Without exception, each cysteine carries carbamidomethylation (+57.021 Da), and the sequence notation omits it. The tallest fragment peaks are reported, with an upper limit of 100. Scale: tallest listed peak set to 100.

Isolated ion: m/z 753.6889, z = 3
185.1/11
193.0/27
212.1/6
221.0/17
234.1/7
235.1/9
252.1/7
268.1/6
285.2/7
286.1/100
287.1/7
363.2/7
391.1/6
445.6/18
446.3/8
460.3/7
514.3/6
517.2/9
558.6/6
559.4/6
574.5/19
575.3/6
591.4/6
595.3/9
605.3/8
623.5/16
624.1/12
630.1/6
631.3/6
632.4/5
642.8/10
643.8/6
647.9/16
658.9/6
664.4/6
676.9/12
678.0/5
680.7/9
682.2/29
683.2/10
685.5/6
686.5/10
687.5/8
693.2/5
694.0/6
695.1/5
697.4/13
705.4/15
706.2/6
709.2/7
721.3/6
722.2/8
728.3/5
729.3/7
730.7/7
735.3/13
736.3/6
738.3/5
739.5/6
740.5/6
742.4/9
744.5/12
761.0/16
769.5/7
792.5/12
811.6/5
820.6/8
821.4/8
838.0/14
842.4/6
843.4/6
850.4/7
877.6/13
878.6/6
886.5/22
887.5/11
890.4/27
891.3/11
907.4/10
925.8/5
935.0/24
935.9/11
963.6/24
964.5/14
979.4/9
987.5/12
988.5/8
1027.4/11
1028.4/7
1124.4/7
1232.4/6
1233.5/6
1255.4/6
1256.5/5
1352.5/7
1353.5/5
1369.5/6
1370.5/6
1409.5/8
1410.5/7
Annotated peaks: 185.1: y1 +R(+10.01); 286.1: y2 +T; 595.3: y5 +GHD; 682.2: y6 +S; 890.4: y8 +HA; 1027.4: y9 +H; 1255.4: y11 +PM; 1409.5: y13 +GP; 705.4: y13^2; 769.5: y14^2 +Q; 838.0: y15^2 +H; 886.5: y16^2 +P; 935.0: y17^2 +P; 963.6: y18^2 +G; 642.8: y18^3; 221.0: b2 +GY; 391.1: b4 +LG; 722.2: b7 +PPH; 850.4: b8 +Q; 907.4: b9 +G; 1232.4: b12 +PPM; 1369.5: b13 +H; 685.5: b13^2; 987.5: b19^2; 268.1: y2-18; 735.3: y7-18; 193.0: a2; 683.2: y6 iso1; 891.3: y8 iso1; 1028.4: y9 iso1; 1256.5: y11 iso1; 1370.5: b13 iso1; 1410.5: y13 iso1
First choice: GYLGPPHQGPPMHHASGHDTR(+10.01)
How sure: high, 99%
PTMs: a heavy SILAC label on R21
Molecular formula: C91[13C]6H141N29[15N]4O28S
Monoisotopic mass: 2258.0427 Da
Explained intensity: 47%
Cleavages seen: 15 of 20
Taxon: Homo sapiens

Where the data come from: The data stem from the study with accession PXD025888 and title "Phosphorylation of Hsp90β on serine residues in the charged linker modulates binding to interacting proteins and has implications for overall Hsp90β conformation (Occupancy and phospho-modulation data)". Sample from Homo sapiens. These spectra were measured on Orbitrap Fusion. Expect fragment mass errors of up to 0.5 m/z.